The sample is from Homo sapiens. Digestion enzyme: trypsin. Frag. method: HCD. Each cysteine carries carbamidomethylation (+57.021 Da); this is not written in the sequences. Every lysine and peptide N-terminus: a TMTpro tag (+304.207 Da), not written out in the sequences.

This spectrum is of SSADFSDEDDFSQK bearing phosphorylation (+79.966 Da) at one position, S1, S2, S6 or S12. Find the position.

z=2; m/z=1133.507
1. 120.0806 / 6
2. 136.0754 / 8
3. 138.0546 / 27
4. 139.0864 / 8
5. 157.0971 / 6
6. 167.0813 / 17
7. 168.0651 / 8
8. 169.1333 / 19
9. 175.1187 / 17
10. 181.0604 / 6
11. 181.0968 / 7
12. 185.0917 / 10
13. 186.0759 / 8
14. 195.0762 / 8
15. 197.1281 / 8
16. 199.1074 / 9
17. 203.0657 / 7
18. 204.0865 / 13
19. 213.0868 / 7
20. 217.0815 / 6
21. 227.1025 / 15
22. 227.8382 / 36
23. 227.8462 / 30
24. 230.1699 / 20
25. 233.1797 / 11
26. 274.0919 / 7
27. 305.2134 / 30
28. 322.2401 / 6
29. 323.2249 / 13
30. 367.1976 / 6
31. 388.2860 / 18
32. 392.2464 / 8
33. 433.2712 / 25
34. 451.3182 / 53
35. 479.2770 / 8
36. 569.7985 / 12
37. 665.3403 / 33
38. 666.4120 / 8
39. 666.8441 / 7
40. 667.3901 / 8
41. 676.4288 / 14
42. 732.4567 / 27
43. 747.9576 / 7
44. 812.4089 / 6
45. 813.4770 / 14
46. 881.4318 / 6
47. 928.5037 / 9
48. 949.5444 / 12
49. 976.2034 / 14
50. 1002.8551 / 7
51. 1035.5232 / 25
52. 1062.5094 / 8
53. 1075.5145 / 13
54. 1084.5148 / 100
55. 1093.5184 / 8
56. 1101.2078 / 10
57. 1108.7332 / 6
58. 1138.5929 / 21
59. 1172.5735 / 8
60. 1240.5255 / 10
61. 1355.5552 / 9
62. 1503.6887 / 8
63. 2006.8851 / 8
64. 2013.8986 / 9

S6 bears the modification, and the peptide is SSADFS[+79.9663]DEDDFSQK. b2 at 479.2770, b4 at 665.3403 and b5 at 812.4089: consistent with S6, not with S2. Agreement with b1 at 392.2464, b2 at 479.2770 and b4 at 665.3403 is found for S6 but not for S1. S6, not S12, is consistent with y3 at 666.4120, y4 at 813.4770 and y5 at 928.5037.

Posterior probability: 0.99
Interpreted peaks:
y1: 451.3182
y3: 666.4120
y4: 813.4770
y5: 928.5037
y7: 1172.5735
b1: 392.2464
b2: 479.2770
b4: 665.3403
b5: 812.4089
y10-H3PO4: 1503.6887
b6-H3PO4: 881.4318
b9-H3PO4: 1240.5255
b10-H3PO4: 1355.5552
p-H3PO4++: 1084.5148
immonium F: 120.0806
intact tag: 305.2134